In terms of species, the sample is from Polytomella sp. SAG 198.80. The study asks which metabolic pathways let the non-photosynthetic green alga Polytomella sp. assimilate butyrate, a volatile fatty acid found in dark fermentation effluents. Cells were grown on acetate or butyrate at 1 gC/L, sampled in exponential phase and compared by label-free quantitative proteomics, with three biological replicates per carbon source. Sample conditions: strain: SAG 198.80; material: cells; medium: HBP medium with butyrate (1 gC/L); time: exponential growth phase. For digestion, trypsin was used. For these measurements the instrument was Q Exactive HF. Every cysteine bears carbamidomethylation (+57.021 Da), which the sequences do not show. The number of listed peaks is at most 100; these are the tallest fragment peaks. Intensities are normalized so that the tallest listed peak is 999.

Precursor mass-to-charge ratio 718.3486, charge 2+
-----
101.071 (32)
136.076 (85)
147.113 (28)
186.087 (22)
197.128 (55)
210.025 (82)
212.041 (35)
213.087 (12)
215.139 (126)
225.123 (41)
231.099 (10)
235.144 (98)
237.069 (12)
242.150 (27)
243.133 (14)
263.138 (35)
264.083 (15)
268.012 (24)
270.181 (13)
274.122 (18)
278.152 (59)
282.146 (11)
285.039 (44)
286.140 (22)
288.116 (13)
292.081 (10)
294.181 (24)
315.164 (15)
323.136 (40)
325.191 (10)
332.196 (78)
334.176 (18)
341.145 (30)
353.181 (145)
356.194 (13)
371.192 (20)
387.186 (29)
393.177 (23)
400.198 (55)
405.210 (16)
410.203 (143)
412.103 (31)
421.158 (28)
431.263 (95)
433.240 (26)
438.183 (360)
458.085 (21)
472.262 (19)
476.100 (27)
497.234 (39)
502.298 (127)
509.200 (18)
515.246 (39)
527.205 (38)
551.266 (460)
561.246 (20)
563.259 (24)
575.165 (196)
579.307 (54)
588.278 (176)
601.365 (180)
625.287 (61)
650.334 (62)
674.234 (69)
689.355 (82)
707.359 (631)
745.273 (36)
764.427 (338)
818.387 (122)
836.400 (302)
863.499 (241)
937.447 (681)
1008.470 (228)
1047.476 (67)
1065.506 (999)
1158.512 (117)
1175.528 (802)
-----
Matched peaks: y1 +K 147.113, y2 +M 278.152, y3 +C 438.183, y4 +L 551.266, y5 +V 650.334, y6 +G 707.359, y7 +E 836.400, y8 +T 937.447, y10 +GA 1065.506, b2 +EL 243.133, b3 +Q 371.192, y3-NH3 421.158, y7-H2O 818.387, y11-H2O^2 588.278, b2-H2O 225.123, b3-H2O 353.181, b4-H2O 410.203, a2 215.139, internal QG 186.087, internal TE-H2O 213.087, internal TE 231.099, internal LQ 242.150, internal GVL 270.181, internal LC 274.122, internal EGV 286.140, internal TEG 288.116, internal TEGV 387.186, immonium Q 101.071
Peptide candidates:
1. ELQGATEGVLCMK	very strong, 99%
Formula: C59H102N16O21S2 | Monoisotopic mass: 1434.6847 Da | Share of listed intensity explained: 55% | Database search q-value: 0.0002